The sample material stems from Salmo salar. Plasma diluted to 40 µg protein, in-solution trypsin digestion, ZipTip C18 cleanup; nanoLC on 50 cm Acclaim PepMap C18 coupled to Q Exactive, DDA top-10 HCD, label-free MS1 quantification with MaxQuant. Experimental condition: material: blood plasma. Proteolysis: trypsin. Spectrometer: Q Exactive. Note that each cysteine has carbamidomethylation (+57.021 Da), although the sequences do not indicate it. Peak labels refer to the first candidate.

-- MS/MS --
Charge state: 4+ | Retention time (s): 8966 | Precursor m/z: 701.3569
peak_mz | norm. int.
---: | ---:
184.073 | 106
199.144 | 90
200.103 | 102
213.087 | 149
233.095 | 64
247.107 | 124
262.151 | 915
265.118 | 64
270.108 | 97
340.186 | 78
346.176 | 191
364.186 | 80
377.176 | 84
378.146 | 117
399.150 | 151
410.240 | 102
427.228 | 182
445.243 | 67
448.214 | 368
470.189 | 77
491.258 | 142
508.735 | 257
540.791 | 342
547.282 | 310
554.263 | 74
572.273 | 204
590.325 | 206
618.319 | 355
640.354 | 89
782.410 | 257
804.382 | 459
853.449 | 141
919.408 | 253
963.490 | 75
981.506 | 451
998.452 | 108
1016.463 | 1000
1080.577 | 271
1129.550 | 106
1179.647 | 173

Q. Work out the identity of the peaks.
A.
- 262.151: y2
- 377.176: y3
- 448.214: y4
- 547.282: y5
- 618.319: y6
- 804.382: y8
- 919.408: y9
- 1016.463: y10
- 508.735: y10++
- 1129.550: y11
- 572.273: b5
- 782.410: b7
- 853.449: b8
- 981.506: b9
- 1080.577: b10
- 1179.647: b11
- 998.452: y10-H2O
- 554.263: b5-H2O
- 963.490: b9-H2O
- 199.144: int. VV
- 200.103: int. AQ
- 213.087: int. PD
- 233.095: int. TM
- 247.107: int. YT-H2O
- 265.118: int. YT
- 270.108: int. PDG
- 340.186: int. PEL
- 346.176: int. TML
- 364.186: int. VYT
- 399.150: int. PDGE
- 410.240: int. PLAQ
- 470.189: int. PDGEA

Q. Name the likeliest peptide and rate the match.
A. MPELTPLAQVVVYTMLPDGEAVADSR
Posterior probability: 95%